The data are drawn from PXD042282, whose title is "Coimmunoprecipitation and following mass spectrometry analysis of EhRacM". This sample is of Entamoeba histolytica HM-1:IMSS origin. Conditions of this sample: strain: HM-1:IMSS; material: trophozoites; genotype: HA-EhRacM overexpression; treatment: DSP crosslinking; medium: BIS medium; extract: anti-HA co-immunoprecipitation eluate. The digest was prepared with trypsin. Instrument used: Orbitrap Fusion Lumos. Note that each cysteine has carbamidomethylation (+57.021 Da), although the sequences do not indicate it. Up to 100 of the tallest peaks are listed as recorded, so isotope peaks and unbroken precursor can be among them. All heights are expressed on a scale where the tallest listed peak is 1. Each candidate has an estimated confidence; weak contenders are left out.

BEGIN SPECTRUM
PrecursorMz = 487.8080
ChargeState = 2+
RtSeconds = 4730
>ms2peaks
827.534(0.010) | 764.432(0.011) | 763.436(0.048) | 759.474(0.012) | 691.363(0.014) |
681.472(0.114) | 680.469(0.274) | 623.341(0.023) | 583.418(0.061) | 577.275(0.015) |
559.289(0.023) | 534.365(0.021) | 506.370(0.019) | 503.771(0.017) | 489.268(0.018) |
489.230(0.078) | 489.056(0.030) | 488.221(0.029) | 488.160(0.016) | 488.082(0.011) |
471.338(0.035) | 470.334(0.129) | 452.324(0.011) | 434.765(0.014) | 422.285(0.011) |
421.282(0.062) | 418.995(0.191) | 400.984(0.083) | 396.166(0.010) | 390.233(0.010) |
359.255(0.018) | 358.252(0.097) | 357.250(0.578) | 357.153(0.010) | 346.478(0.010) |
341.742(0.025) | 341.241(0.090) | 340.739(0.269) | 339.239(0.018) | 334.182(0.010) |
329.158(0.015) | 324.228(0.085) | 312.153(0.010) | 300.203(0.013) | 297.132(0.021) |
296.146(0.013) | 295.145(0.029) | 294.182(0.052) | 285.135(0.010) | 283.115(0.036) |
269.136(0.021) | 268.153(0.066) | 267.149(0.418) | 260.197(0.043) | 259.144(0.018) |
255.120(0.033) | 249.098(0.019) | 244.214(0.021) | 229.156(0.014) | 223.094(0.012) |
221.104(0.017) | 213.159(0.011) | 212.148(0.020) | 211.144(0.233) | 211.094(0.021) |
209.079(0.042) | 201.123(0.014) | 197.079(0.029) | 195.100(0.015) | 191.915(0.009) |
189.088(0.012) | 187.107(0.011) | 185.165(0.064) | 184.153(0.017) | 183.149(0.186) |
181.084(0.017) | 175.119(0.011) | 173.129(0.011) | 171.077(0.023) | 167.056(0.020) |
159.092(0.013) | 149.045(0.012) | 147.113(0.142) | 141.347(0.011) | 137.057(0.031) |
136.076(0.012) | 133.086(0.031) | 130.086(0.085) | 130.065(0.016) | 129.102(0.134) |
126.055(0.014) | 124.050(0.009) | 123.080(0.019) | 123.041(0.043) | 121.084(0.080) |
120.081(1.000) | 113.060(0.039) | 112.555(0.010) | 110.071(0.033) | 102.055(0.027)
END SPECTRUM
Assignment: FFPIIPLK (confident)
PTMs: none
Monoisotopic mass: 973.6001 Da
Error: +1.4 ppm
Intensity explained: 73%
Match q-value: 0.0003
Species: Entamoeba histolytica
Measured neutral mass: 973.601 Da
Identified fragments:
120.081,imm F
121.084,imm F M+1
129.102,y1-H2O
130.086,y1-NH3
147.113,y1
183.149,int PI-CO
184.153,int PI-CO M+1
211.144,int PI
212.148,int PI M+1
260.197,y2
267.149,a2
268.153,a2 M+1
295.145,b2
296.146,b2 M+1
324.228,int PII
339.239,y3-H2O
340.739,y6^2+
341.241,y6^2+ M+1
341.742,y6^2+ M+2
357.250,y3
358.252,y3 M+1
359.255,y3 M+2
421.282,int PIIP
422.285,int PIIP M+1
452.324,y4-H2O
470.334,y4
471.338,y4 M+1
534.365,int PIIPL
583.418,y5
680.469,y6
681.472,y6 M+1
827.534,y7